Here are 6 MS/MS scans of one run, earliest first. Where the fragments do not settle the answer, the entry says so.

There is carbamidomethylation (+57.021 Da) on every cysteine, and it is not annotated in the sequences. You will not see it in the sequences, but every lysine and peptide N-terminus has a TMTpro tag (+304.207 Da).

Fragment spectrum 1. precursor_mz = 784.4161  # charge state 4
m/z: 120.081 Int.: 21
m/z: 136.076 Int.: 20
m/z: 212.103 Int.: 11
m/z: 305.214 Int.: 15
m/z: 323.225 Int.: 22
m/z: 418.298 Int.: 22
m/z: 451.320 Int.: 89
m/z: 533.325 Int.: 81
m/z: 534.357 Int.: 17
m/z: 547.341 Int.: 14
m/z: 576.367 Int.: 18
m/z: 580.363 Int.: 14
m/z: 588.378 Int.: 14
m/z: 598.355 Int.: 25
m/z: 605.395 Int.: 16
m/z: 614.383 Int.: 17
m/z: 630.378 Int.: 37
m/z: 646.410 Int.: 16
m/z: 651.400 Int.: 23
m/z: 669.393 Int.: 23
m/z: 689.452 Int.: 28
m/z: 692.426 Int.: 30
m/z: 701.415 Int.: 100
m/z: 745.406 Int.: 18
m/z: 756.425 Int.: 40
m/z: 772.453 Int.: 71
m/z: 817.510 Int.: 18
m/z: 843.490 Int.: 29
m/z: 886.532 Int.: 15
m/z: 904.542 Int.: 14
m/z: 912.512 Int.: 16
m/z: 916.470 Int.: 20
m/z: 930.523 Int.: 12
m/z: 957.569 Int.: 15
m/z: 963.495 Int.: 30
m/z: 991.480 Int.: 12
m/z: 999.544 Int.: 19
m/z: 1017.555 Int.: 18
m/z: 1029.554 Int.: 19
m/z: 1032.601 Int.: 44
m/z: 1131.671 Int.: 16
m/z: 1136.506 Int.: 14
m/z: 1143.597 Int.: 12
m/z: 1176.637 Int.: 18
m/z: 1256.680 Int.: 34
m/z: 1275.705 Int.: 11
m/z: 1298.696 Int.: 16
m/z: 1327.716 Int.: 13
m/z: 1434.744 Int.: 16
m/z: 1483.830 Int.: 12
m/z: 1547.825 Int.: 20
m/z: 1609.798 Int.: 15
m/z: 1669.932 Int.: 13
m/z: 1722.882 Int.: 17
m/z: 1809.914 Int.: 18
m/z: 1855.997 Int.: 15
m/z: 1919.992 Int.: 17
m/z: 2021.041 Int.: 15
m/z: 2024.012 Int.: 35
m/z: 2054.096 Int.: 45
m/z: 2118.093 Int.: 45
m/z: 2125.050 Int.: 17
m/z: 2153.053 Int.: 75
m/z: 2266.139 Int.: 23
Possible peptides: {"LDPAAASSPTGESVISVDELISAM[Oxidation]K with a sodium ion in place of a proton (+21.982 Da) (unlocalised)": "90%"}
Species: Rattus norvegicus
Marked peaks: 305.214 = cleaved tag; 418.298 = b1; 451.320 = y1; 533.325 = b2; 534.357 = y2-CH4SO; 598.355 = y2; 605.395 = y3-CH4SO; 630.378 = b3; 669.393 = y3; 692.426 = y4-CH4SO; 701.415 = b4; 756.425 = y4; 772.453 = b5; 843.490 = b6; 912.512 = b7-H2O; 930.523 = b7; 999.544 = b8-H2O; 1017.555 = b8; 1434.744 = y10; 1483.830 = y11-CH4SO; 1547.825 = y11; 1669.932 = y13-CH4SO; 1855.997 = y15-CH4SO; 1919.992 = y15; 2021.041 = y16; 2024.012 = b18; 2054.096 = y17-CH4SO; 2118.093 = y17; 2125.050 = a19; 2153.053 = b19; 2266.139 = b20

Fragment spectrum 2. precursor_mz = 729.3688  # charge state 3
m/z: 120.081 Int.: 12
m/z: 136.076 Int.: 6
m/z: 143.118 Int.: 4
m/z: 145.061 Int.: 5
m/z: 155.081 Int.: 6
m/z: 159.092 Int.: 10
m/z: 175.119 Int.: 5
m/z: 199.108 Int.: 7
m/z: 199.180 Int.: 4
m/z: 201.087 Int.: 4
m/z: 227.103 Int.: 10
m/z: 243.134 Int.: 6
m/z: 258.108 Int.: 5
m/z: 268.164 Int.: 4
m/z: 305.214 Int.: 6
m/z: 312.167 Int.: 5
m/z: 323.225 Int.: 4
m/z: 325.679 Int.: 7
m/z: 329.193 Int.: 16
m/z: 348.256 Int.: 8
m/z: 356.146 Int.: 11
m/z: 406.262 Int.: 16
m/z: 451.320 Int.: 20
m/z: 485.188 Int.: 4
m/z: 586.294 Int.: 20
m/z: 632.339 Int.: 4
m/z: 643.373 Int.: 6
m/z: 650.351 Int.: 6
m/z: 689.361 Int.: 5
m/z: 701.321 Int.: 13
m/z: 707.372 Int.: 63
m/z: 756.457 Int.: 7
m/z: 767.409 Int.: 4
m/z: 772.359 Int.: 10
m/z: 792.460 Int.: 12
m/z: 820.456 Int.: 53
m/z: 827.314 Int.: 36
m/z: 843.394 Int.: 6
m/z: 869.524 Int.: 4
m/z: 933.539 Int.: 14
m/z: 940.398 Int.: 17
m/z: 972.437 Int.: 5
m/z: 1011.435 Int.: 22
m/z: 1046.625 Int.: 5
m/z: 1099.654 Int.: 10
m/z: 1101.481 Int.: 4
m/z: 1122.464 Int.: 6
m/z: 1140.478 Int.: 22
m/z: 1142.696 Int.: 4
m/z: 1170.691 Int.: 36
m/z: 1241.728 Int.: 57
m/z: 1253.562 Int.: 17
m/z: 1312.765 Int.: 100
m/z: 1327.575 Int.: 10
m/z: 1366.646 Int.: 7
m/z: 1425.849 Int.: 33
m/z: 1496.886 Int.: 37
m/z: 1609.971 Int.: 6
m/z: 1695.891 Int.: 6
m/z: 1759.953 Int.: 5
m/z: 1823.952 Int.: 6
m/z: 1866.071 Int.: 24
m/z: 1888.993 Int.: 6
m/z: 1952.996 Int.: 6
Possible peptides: unassigned

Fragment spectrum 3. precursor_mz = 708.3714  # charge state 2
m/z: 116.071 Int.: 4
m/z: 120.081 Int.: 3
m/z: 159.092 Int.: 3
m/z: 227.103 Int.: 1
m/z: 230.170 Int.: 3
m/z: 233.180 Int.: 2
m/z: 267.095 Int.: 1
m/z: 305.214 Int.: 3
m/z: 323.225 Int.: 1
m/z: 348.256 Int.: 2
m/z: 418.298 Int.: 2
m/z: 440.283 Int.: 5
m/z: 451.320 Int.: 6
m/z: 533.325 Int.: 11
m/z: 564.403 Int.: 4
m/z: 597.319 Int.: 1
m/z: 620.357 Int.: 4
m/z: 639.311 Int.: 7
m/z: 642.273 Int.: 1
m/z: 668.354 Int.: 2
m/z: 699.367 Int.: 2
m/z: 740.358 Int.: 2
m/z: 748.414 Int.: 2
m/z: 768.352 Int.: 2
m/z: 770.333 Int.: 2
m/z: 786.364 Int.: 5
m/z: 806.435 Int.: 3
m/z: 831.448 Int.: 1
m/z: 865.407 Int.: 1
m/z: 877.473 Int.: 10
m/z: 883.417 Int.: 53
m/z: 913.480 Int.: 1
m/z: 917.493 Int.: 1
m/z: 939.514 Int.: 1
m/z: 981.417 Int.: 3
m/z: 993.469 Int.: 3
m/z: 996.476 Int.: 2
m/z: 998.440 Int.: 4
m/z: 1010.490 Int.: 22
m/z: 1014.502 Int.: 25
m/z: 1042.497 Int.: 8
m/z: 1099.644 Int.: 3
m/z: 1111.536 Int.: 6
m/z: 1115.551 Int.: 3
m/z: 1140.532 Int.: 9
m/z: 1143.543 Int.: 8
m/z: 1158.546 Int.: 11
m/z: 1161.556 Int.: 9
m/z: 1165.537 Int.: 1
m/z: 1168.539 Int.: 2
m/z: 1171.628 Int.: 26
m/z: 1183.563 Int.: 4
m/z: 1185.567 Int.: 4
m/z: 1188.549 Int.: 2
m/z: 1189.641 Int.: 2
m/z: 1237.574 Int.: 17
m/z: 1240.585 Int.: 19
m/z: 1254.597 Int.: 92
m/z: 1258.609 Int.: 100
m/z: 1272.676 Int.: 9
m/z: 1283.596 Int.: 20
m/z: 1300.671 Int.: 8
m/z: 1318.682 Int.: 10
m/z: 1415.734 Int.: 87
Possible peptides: {"LDLQLFDEP with a sodium ion in place of a proton (+21.982 Da); the site is not settled": "90%"}
Species: Rattus norvegicus
Marked peaks: 116.071 = y1; 120.081 = imm(F); 227.103 = y2-H2O; 305.214 = cleaved tag; 418.298 = b1; 533.325 = b2; 642.273 = y5; 699.367 = parent-H2O^2+; 770.333 = y6; 865.407 = y7-H2O; 883.417 = y7; 981.417 = y8-NH3; 998.440 = y8; 1171.628 = b7; 1272.676 = a8; 1300.671 = b8; 1415.734 = parent

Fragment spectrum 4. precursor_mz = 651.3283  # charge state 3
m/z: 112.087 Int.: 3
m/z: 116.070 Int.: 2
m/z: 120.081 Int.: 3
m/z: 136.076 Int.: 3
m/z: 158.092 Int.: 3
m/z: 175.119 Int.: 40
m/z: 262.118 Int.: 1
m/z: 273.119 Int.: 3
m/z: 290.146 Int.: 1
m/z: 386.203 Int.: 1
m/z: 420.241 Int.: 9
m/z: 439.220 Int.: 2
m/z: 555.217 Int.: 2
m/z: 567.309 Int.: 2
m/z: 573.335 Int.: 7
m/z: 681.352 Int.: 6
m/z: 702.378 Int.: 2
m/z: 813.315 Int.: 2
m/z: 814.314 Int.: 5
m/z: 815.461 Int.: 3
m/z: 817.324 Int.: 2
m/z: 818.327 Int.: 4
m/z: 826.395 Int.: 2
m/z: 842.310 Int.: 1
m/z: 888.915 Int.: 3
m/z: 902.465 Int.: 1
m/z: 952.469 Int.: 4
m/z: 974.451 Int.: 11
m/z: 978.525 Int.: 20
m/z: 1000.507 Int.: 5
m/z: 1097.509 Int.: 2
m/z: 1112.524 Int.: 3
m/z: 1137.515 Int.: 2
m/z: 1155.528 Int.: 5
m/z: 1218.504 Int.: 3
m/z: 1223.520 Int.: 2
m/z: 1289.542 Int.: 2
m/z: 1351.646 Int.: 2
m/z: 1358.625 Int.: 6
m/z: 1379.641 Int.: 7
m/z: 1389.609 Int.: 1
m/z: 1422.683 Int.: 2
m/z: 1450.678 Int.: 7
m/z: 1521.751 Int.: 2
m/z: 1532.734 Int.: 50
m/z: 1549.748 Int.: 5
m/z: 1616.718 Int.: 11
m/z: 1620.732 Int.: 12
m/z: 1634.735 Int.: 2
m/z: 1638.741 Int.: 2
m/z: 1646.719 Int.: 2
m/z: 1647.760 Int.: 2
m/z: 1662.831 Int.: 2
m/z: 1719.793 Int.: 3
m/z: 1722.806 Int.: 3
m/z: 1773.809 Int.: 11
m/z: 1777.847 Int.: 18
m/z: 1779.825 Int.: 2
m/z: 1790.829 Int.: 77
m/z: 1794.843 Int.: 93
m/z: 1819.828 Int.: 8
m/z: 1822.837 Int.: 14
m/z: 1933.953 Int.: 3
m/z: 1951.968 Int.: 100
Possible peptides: {"DFNVGDYIEAVLDR plus a sodium ion in place of a proton (+21.982 Da), site not determined": "90%"}
Species: Rattus norvegicus
Marked peaks: 112.087 = imm(R-NH3); 120.081 = imm(F); 136.076 = imm(Y); 158.092 = y1-NH3; 175.119 = y1; 273.119 = y2-NH3; 290.146 = y2; 386.203 = y3-NH3; 420.241 = b1; 567.309 = b2; 573.335 = y5; 681.352 = b3; 702.378 = y6; 815.461 = y7; 974.451 = b6; 978.525 = y8; 1137.515 = b7; 1155.528 = y10-NH3; 1351.646 = a9; 1379.641 = b9; 1422.683 = a10; 1450.678 = b10; 1521.751 = a11; 1532.734 = y13; 1549.748 = b11; 1662.831 = b12; 1777.847 = b13; 1951.968 = parent

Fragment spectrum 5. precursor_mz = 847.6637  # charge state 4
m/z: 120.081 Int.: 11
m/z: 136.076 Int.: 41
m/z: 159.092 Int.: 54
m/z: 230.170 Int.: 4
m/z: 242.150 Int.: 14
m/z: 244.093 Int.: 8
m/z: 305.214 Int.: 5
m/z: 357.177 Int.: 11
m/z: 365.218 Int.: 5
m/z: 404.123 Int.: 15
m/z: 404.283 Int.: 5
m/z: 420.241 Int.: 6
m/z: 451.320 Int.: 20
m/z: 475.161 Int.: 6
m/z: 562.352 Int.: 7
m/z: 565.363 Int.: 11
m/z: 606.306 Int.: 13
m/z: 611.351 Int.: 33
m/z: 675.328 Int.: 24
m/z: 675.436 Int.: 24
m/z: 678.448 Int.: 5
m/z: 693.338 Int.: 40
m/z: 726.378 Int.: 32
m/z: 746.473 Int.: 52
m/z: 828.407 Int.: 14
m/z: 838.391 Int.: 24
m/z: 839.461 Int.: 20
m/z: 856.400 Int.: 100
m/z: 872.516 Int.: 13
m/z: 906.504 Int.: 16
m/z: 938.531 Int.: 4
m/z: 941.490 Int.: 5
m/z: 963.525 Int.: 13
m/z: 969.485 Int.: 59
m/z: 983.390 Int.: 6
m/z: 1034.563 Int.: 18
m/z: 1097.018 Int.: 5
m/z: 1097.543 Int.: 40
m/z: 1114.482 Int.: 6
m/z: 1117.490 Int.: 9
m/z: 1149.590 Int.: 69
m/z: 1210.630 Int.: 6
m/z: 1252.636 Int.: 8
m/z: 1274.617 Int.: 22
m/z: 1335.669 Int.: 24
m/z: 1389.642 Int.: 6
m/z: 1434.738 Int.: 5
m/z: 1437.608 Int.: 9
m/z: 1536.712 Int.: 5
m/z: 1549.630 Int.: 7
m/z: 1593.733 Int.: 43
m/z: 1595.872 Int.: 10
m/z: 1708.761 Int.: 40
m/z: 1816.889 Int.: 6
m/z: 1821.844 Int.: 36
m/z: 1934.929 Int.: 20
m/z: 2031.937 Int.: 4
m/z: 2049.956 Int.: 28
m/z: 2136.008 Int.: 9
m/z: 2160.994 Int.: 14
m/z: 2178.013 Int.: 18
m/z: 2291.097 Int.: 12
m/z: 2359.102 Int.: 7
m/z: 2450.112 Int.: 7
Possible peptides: no confident match

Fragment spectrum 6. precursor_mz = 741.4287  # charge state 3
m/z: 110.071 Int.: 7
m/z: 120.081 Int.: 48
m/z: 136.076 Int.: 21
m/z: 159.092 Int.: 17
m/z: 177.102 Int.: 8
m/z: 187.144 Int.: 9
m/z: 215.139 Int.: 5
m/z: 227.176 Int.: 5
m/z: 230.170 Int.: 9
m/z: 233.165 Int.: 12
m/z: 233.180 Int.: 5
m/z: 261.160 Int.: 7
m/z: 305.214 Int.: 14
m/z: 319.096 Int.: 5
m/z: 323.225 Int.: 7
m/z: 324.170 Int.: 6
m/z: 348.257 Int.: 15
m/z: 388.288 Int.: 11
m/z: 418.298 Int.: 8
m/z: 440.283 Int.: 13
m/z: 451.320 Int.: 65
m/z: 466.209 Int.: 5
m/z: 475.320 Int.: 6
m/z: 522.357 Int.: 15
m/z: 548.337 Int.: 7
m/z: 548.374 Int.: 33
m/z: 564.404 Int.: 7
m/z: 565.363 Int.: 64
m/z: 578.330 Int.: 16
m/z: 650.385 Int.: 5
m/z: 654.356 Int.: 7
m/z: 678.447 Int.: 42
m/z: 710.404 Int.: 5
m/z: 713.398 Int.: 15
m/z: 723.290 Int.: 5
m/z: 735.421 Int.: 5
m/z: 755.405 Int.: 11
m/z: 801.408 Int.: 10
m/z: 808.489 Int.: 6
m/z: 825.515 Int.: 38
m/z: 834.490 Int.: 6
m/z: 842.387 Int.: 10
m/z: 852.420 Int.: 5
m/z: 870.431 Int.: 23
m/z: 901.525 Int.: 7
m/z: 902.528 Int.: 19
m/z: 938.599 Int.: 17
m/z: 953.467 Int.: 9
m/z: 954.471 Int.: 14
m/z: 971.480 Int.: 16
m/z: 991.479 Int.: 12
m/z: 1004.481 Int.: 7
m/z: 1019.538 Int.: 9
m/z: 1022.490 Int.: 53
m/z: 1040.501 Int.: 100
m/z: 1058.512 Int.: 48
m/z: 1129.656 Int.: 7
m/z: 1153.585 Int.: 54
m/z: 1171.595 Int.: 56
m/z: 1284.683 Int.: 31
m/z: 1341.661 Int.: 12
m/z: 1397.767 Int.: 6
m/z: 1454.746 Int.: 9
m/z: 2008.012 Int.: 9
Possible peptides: {"W[Oxidation]FTDTSIILFLNK": "75%"}
Marked peaks: 120.081 = imm(F); 159.092 = imm(W); 227.176 = II internal; 233.165 = LF-CO internal; 261.160 = LF internal; 305.214 = cleaved tag; 451.320 = y1; 548.337 = y2-NH3; 565.363 = y2; 654.356 = b2; 678.447 = y3; 735.421 = parent-H2O^3+; 755.405 = b3; 808.489 = y4-NH3; 825.515 = y4; 852.420 = b4-H2O; 870.431 = b4; 938.599 = y5; 953.467 = b5-H2O; 971.480 = b5; 1040.501 = b6-H2O; 1058.512 = b6; 1153.585 = b7-H2O; 1171.595 = b7; 1284.683 = b8; 1397.767 = b9

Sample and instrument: organism=Rattus norvegicus. Young adult (8 weeks) and aged (70 weeks) rats received ethanol or water by gavage every other day ten times, then were tested for spatial memory and behavioral flexibility. Hippocampal proteomes and phosphoproteomes were compared between ethanol- and water-treated rats within each age group using TMTpro multiplexing, with one plex per age group fractionated into many runs. Digestion was done with trypsin. MS/MS acquired on Q Exactive HF.